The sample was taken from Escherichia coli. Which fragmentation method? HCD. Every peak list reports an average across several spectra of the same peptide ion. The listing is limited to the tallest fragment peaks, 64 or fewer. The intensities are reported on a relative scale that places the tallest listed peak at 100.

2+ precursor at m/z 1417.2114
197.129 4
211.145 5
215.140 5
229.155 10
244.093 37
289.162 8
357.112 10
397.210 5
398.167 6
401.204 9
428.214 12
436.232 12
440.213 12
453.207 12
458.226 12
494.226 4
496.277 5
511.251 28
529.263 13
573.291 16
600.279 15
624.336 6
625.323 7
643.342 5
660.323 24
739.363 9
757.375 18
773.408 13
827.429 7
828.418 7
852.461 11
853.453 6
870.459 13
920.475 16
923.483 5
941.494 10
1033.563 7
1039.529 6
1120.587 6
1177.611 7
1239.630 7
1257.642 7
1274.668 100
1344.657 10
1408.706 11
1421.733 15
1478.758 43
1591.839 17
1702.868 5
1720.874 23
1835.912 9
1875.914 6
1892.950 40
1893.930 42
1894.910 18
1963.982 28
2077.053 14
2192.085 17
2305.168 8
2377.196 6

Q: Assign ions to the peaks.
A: y2 (289.162), y3 (436.232), y4 (573.291), y5 (660.323), y6 (773.408), y7 (920.475), y8 (1033.563), y9 (1120.587), y10 (1177.611), y11 (1274.668), y12 (1421.733), y13 (1478.758), y14 (1591.839), y15 (1720.874), y16 (1835.912), y17 (1892.950), y18 (1963.982), y19 (2077.053), y20 (2192.085), y21 (2305.168), b2 (244.093), b4 (458.226), b5 (529.263), b7 (757.375), b8 (870.459), b9 (941.494), y11-NH3 (1257.642), y15-H2O (1702.868), y17-NH3 (1875.914), b4-H2O (440.213), b5-H2O (511.251), b6-H2O (624.336), b6-NH3 (625.323), b7-H2O (739.363), b9-H2O (923.483), precursor-NH3²⁺ (1408.706), internal-IT-H2O (197.129), internal-IT (215.140), internal-TALD (401.204), y17 13C (1893.930), y17 13C2 (1894.910)

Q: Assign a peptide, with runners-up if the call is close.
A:
- DQITALDLAGDELGFPGSLFLSHFNR [very strong]

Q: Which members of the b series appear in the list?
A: b2, b4, b5, b7, b8 and b9.